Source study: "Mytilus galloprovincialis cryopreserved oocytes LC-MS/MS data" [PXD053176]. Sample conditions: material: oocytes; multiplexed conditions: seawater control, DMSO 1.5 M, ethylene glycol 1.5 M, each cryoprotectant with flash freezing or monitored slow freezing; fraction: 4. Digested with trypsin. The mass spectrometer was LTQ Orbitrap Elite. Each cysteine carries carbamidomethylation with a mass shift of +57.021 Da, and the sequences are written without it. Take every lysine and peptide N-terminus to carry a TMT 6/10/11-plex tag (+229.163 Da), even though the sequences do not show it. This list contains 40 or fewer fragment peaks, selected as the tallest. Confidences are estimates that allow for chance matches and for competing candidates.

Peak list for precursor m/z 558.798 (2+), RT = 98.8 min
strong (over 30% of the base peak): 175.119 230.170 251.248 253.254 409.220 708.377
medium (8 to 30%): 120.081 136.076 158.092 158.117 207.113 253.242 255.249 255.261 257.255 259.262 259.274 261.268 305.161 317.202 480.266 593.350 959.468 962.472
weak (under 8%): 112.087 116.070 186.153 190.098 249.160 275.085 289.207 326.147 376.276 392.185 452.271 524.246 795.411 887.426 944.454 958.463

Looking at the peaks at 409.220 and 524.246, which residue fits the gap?
Gap of 115.026 observed, consistent with residue mass 115.027 for aspartate (D).

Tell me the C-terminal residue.
Arginine, R.

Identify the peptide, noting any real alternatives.
SYIDSFR
Est. probability: 0.99

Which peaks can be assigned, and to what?
175.119 (y1), 409.220 (y3), 524.246 (y4), 317.202 (b1), 480.266 (b2), 593.350 (b3), 708.377 (b4), 795.411 (b5), 158.092 (y1-NH3), 305.161 (y2-NH3), 392.185 (y6-NH3++), 289.207 (a1), 452.271 (a2), 112.087 (imm R-NH3), 120.081 (imm F), 136.076 (imm Y), 230.170 (whole tag)

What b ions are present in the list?
b1, b2, b3, b4 and b5.